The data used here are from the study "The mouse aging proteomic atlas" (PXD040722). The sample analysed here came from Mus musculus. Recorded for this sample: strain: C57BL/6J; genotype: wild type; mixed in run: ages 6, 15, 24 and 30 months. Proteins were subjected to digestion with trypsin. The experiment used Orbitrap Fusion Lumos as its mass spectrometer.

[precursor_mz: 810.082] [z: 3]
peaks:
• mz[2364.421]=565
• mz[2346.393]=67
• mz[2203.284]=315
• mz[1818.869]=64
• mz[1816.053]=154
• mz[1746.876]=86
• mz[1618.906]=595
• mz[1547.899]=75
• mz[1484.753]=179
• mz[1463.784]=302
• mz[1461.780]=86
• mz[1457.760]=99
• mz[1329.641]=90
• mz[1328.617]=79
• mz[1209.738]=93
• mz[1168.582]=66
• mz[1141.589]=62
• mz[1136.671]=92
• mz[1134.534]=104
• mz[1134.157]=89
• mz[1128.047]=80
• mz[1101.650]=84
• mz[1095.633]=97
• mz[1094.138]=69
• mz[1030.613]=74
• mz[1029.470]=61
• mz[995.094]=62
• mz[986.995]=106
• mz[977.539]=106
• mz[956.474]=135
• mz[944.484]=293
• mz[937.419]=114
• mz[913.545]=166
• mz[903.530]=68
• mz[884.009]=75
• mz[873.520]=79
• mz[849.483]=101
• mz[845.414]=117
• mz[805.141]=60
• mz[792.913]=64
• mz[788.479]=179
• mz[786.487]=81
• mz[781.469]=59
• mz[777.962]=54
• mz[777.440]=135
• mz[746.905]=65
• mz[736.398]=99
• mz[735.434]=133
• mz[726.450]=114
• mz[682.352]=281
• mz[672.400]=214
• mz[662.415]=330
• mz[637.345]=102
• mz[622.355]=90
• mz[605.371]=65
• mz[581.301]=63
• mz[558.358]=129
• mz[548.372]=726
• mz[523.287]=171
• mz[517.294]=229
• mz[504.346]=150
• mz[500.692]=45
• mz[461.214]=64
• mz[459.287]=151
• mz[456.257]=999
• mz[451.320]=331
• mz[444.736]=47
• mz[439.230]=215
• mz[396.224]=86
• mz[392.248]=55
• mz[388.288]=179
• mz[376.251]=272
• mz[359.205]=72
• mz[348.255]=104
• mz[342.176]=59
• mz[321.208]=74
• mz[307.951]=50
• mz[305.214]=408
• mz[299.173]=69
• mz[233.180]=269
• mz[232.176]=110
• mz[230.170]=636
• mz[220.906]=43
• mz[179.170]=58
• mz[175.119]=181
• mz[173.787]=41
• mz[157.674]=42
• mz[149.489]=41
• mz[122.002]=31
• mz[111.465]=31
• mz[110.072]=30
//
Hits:
  [+304.2071]-PDSW[+31.9898]DK[+304.2071]DVYPEPPSR	85%
PTMs: a TMTpro tag on the N-terminus, dioxidation on W4 and a TMTpro tag on K6 | Formula: C96[13C]14H164N22[15N]4O35 | Protein: NADH dehydrogenase [ubiquinone] 1 beta subcomplex subunit 10 (Ndufb10, Q9DCS9) | Protein positions: 2-16 | Species: Mus musculus | Neutral mass: 2427.224 Da | Order taken from the database: P1-D2, S3-D5, K6-D7, P10-E11, P13-S14
Ions assigned:
y1 175.119
whole tag 305.214
y3-NH3 342.176
y3 359.205
y4-NH3 439.230
y4 456.257
b2 517.294
y6 682.352
y7 845.414
b5 937.419
y8 944.484
y13(2+) 956.474
b11(2+) 986.995
b7 1484.753
b9 1746.876